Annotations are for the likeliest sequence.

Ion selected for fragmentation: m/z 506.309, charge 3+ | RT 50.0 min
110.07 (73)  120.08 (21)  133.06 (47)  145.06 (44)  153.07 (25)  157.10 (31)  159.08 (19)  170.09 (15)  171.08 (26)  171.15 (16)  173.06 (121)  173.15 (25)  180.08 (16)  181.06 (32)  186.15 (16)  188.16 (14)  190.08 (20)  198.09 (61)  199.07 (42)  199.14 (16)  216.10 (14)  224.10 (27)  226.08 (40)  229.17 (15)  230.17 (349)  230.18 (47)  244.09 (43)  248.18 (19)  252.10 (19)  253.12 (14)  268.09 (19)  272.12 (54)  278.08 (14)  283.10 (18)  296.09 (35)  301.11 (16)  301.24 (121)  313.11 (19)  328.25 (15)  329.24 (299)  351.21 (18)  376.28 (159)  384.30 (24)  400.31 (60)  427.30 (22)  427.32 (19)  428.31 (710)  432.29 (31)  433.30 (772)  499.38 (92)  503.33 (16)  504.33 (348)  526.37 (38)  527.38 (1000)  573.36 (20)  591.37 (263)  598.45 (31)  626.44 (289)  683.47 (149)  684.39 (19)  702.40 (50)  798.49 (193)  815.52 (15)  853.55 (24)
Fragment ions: y1+ (376.28), y2+ (433.30), y3+ (504.33), y4+ (591.37), b1+ (329.24), b2+ (428.31), b3+ (527.38), b4+ (626.44), b5+ (683.47), b6+ (798.49), y4-H2O+ (573.36), y5-NH3+ (702.40), y5-H2O++ (351.21), a1+ (301.24), a2+ (400.31), a3+ (499.38), a4+ (598.45), int. GD-CO (145.06), int. VG (157.10), int. SA (159.08), int. VV-CO (171.15), int. GD (173.06), int. QS-H2O (198.09), int. VV (199.14), int. QS (216.10), int. DQ (244.09), int. VGD (272.12), int. GDQ (301.11), tag ion (230.17)
Best candidate: [+229.1629]-VVVVGDQSAGK[+229.1629]
Confidence: 99%
Modifications: a TMT 6/10/11-plex tag on the N-terminus and a TMT 6/10/11-plex tag on K11
Intensity explained: 86%
Cleavages seen: 10 of 10
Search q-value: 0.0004
Neutral mass: 1515.905 Da

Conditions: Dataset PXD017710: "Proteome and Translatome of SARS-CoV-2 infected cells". The sample material stems from Homo sapiens. Conditions of this sample: run type: fraction series; material: cells; fraction: 5. Protease: trypsin. Note that the data were acquired on Q Exactive HF with HCD fragmentation.